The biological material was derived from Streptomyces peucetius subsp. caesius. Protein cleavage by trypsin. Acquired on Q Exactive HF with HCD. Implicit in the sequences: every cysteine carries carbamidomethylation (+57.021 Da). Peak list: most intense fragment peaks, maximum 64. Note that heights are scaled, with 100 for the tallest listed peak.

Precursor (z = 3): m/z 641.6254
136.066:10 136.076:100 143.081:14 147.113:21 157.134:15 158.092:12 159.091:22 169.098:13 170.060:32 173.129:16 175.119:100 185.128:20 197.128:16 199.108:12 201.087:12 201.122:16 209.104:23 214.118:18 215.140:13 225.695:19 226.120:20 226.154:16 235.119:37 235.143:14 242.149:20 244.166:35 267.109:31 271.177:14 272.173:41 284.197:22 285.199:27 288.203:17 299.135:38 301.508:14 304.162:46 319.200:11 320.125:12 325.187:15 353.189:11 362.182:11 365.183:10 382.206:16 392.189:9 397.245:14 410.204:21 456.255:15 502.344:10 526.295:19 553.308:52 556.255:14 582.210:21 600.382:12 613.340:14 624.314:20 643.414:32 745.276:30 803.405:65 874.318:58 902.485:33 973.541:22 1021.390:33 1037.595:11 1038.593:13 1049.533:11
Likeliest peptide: HEEEGYEFVYSPHATK
Estimated confidence: secure
Other possibilities: none found
Mods: none
Formula: C87H119N21O29
Monoisotopic mass: 1921.8483 Da
Precursor error: +3.2 ppm
Matched intensity: 32%
Cleavages seen: 10 of 15
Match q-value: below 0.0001
Precursor neutral mass: 1921.854 Da
Interpreted peaks: Y immonium = 136.08; y1 = 147.11; b2 = 267.11; y3 = 319.20; y4 = 456.26; y5 = 553.31; b5 = 582.21; b6 = 745.28; y7 = 803.41; b7 = 874.32; y8 = 902.49; b8 = 1021.39; y9 = 1049.53